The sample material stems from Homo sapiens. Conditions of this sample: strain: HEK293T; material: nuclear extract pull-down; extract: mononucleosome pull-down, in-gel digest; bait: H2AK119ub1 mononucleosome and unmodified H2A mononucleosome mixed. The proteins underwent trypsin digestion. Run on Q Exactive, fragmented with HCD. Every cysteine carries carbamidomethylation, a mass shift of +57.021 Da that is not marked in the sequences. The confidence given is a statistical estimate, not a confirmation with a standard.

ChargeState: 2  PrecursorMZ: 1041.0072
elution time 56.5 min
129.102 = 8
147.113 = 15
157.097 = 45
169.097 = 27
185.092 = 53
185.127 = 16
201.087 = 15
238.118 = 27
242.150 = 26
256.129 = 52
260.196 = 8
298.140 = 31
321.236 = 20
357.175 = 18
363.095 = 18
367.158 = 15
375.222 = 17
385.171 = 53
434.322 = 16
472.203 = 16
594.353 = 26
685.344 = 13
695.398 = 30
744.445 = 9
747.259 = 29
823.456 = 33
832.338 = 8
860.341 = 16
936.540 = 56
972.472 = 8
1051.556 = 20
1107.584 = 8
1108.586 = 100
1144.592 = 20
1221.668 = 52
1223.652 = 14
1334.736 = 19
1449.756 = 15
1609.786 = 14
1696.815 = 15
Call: SPAESCDLLGDIQTCIR(+10)K(+8), high, 99%
Precursor error: -2.4 ppm; Share of listed intensity explained: 79%; Observed mass: 2080.000 Da
Fragment matches: 157.097 a2, 169.097 int. PA, 185.092 b2, 201.087 int. AE, 238.118 b3-H2O, 242.150 int. IQ, 256.129 b3, 298.140 int. PAE, 321.236 y2, 357.175 a4, 363.095 int. SCD, 367.158 b4-H2O, 385.171 b4, 434.322 y3, 472.203 b5, 594.353 y4, 695.398 y5, 747.259 b7, 823.456 y6, 860.341 b8, 936.540 y7, 1051.556 y8, 1108.586 y9, 1221.668 y10